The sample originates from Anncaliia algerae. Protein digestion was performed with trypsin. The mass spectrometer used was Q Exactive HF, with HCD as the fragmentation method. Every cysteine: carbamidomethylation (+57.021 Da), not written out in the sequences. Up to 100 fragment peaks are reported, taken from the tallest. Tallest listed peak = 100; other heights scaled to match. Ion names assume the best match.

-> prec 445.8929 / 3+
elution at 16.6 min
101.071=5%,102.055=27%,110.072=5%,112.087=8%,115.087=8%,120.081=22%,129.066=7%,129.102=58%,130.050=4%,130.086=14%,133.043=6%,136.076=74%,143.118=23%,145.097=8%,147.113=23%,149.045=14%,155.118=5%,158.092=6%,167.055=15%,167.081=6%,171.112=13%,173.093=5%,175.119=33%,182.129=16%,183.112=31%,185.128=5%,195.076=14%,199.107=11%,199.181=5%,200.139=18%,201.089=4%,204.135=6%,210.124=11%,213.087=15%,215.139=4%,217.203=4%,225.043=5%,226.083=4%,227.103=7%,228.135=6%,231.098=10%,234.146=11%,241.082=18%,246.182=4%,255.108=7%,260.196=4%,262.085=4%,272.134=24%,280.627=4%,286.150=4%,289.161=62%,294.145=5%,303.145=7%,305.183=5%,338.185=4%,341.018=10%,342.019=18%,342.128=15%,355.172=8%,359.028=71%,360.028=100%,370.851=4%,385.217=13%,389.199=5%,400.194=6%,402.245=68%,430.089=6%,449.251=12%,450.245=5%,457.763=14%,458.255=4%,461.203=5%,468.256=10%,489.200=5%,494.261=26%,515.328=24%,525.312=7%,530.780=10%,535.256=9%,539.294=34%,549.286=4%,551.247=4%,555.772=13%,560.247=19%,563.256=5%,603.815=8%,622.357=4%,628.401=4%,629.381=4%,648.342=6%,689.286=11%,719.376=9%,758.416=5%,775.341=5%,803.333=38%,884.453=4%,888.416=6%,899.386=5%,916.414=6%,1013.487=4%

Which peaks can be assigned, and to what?
y1 +R (175.12), y2 +N (289.16), y3 +L (402.25), y4 +L (515.33), y6 +EN (758.42), y7(2+) +R (457.76), y8(2+) +Y (539.29), y9(2+) +E (603.82), y1-NH3 (158.09), y2-NH3 (272.13), y3-NH3 (385.22), y7-NH3(2+) (449.25), y8-NH3(2+) (530.78), b2-H2O (241.08), b4-H2O (560.25), b4-H2O(2+) (280.63), b5-H2O (689.29), b6-H2O (803.33), b7-H2O (916.41), a1 (102.06), a2 (231.10), internal REN (400.19), internal YREN (563.26), imm R-NH3 (112.09), imm Y (136.08)

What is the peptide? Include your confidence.
- EEYRENLLNR (very strong)

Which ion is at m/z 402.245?
mz=402.245; ion=y3; description=the last 3 residues (LNR), charge 1+

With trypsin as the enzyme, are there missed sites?
Missed cleavages: 1; C-terminal to R4.

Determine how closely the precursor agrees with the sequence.
The m/z should be 445.8932 in theory, so the error is -0.8 ppm.